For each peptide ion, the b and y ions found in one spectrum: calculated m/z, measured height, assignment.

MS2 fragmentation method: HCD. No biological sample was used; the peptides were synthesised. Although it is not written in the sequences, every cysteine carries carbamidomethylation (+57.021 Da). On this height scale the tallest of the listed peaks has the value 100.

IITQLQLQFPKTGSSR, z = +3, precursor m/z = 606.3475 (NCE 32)
(175.12, 5.0) y1
(227.18, 47.1) b2
(262.15, 2.5) y2
(318.18, 1.4) y6^2+
(328.22, 6.8) b3
(349.18, 1.7) y3
(366.70, 10.3) y7^2+
(406.20, 10.3) y4
(440.24, 15.5) y8^2+
(456.28, 6.2) b4
(504.27, 8.9) y9^2+
(507.25, 17.8) y5
(560.81, 29.2) y10^2+
(569.37, 2.2) b5
(624.84, 37.0) y11^2+
(635.35, 6.2) y6
(681.38, 80.9) y12^2+
(697.42, 1.9) b6
(732.40, 88.2) y7
(745.41, 18.7) y13^2+
(795.93, 100.0) y14^2+
(810.51, 0.7) b7
(852.48, 10.7) y15^2+
(879.47, 45.5) y8
(1007.53, 33.0) y9
(1120.61, 30.1) y10
(1248.67, 14.9) y11
(1361.75, 10.0) y12

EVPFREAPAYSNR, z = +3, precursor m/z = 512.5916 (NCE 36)
(175.12, 8.9) y1
(229.12, 4.4) b2
(270.13, 1.3) y4^2+
(289.16, 3.4) y2
(354.18, 6.1) y6^2+
(376.19, 18.1) y3
(532.27, 4.3) y9^2+
(539.26, 29.0) y4
(605.80, 14.5) y10^2+
(610.29, 26.4) y5
(629.34, 0.4) b5
(654.33, 100.0) y11^2+
(703.86, 0.5) y12^2+
(707.35, 27.0) y6
(758.38, 1.2) b6
(778.38, 5.5) y7
(829.42, 1.8) b7
(907.43, 7.2) y8

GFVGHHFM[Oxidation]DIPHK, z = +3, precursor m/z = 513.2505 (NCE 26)
(147.11, 22.6) y1
(205.10, 69.4) b2
(247.66, 0.7) y4^2+
(284.17, 8.3) y2
(304.17, 11.5) b3
(305.17, 2.1) y5^2+
(318.16, 1.3) b6^2+
(361.19, 3.0) b4
(378.69, 1.3) y6^2+
(381.22, 26.5) y3
(391.69, 3.5) b7^2+
(452.22, 7.8) y7^2+
(465.21, 5.7) b8^2+
(494.31, 12.0) y4
(498.25, 4.1) b5
(520.75, 18.1) y8^2+
(522.72, 11.7) b9^2+
(579.26, 6.4) b10^2+
(589.28, 16.6) y9^2+
(617.79, 90.1) y10^2+
(627.79, 3.6) b11^2+
(667.33, 100.0) y11^2+
(696.32, 9.0) b12^2+
(740.86, 1.1) y12^2+
(756.37, 3.6) y6
(782.37, 1.2) b7
(903.44, 3.7) y7
(1040.50, 4.4) y8
(1044.44, 1.2) b9
(1157.52, 3.9) b10

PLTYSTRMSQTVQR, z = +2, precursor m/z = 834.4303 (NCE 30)
(175.12, 100.0) y1
(211.14, 50.5) b2
(303.18, 21.1) y2
(312.19, 26.3) b3
(402.25, 15.2) y3
(633.81, 18.4) b11^2+
(747.37, 27.2) b13^2+
(819.44, 37.3) b7
(849.42, 38.0) y7
(1365.68, 39.8) b12
(1493.74, 49.5) b13

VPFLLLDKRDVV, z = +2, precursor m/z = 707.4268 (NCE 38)
(197.13, 29.3) b2
(344.20, 16.8) b3
(457.28, 8.0) b4
(479.29, 5.9) y8^2+
(488.28, 7.2) y4
(535.83, 7.5) y9^2+
(570.36, 2.3) b5
(599.35, 6.9) b10^2+
(609.37, 5.8) y10^2+
(616.38, 100.0) y5
(657.89, 19.2) y11^2+
(731.40, 26.2) y6
(844.49, 47.0) y7
(957.57, 59.8) y8
(1070.66, 45.1) y9
(1217.73, 38.5) y10
(1314.78, 9.9) y11

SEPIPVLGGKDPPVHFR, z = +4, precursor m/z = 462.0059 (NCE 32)
(175.12, 6.3) y1
(217.08, 30.3) b2
(230.13, 2.4) y3^2+
(314.13, 1.3) b3
(322.19, 4.6) y2
(328.19, 10.2) y5^2+
(376.71, 100.0) y6^2+
(408.23, 4.4) y11^3+
(427.22, 0.9) b4
(434.23, 3.5) y7^2+
(459.25, 11.6) y3
(473.60, 35.4) y13^3+
(498.27, 2.5) y8^2+
(511.30, 2.1) y14^3+
(526.79, 3.1) y9^2+
(555.30, 18.4) y10^2+
(558.31, 5.0) y4
(611.84, 51.4) y11^2+
(655.37, 18.2) y5
(661.37, 13.8) y12^2+
(709.90, 69.5) y13^2+
(752.42, 66.4) y6
(766.44, 1.7) y14^2+
(867.45, 7.3) y7
(1052.56, 1.2) y9
(1109.59, 4.1) y10
(1222.67, 2.2) y11

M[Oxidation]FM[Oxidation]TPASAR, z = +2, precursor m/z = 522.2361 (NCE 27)
(175.12, 5.8) y1
(246.16, 5.0) y2
(251.14, 3.0) y5^2+
(295.11, 34.5) b2
(333.19, 7.7) y3
(375.18, 4.6) y7^2+
(404.23, 5.8) y4
(442.15, 23.7) b3
(448.72, 8.4) y8^2+
(501.28, 100.0) y5
(543.19, 12.5) b4
(602.33, 65.4) y6
(711.28, 1.0) b6
(749.36, 68.2) y7
(896.43, 14.4) y8

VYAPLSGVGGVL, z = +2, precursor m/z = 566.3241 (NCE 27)
(132.10, 100.0) y1
(231.17, 15.1) y2
(263.14, 33.8) b2
(334.18, 20.3) b3
(345.21, 9.7) y4
(787.43, 17.5) b8
(798.47, 27.5) y9
(901.48, 79.9) b10
(1000.55, 26.9) b11

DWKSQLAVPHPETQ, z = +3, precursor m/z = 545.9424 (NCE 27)
(147.08, 44.9) y1
(248.12, 6.8) y2
(302.11, 9.0) b2
(323.15, 5.6) b5^2+
(354.67, 7.6) y6^2+
(379.70, 17.2) b6^2+
(404.20, 4.5) y7^2+
(415.21, 31.2) b7^2+
(464.75, 4.3) b8^2+
(474.22, 29.9) y4
(496.26, 2.4) y9^2+
(611.28, 5.1) y5
(645.30, 23.4) b5
(667.86, 8.6) y12^2+
(694.85, 9.1) b12^2+
(708.33, 100.0) y6
(745.38, 19.0) b13^2+
(758.38, 19.9) b6
(807.40, 23.2) y7
(829.42, 41.5) b7
(878.44, 18.7) y8
(928.49, 4.4) b8

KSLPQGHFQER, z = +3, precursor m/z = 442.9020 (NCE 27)
(175.12, 3.9) y1
(216.13, 1.6) b2
(290.15, 0.8) y4^2+
(304.16, 1.2) y2
(329.22, 2.3) b3
(358.68, 4.9) y5^2+
(374.71, 3.0) b7^2+
(387.19, 2.6) y6^2+
(426.27, 0.7) b4
(432.22, 6.1) y3
(448.24, 0.6) b8^2+
(451.22, 4.4) y7^2+
(499.74, 100.0) y8^2+
(556.29, 17.5) y9^2+
(576.79, 0.6) b10^2+
(579.29, 17.9) y4
(599.80, 29.6) y10^2+
(611.35, 1.4) b6
(716.35, 3.8) y5
(748.41, 0.8) b7
(773.37, 13.9) y6
(901.43, 4.1) y7
(998.48, 10.4) y8

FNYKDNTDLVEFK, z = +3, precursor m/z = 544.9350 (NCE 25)
(147.11, 6.8) y1
(261.65, 3.1) y4^2+
(262.12, 39.9) b2
(294.18, 36.7) y2
(318.19, 6.8) y5^2+
(334.66, 0.5) b5^2+
(375.71, 1.9) y6^2+
(391.68, 2.2) b6^2+
(423.22, 23.6) y3
(425.18, 6.8) b3
(426.23, 2.8) y7^2+
(442.20, 6.7) b7^2+
(499.71, 23.9) b8^2+
(522.29, 54.1) y4
(556.26, 5.0) b9^2+
(604.81, 18.3) y10^2+
(635.38, 46.2) y5
(668.30, 1.7) b5
(670.31, 1.1) b11^2+
(686.34, 100.0) y11^2+
(743.36, 75.0) y12^2+
(750.40, 39.2) y6
(782.35, 6.5) b6
(851.45, 4.6) y7
(883.39, 2.0) b7
(965.49, 2.6) y8
(998.42, 13.7) b8
(1080.52, 9.7) y9
(1111.51, 4.0) b9
(1208.62, 1.4) y10
(1210.57, 0.3) b10
(1339.62, 0.3) b11

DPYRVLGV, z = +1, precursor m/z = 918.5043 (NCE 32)
(213.09, 0.6) b2
(376.15, 0.2) b3
(532.25, 1.8) b4
(543.36, 0.9) y5
(631.32, 0.6) b5
(706.42, 1.6) y6
(744.40, 0.6) b6
(801.43, 0.7) b7
(803.48, 100.0) y7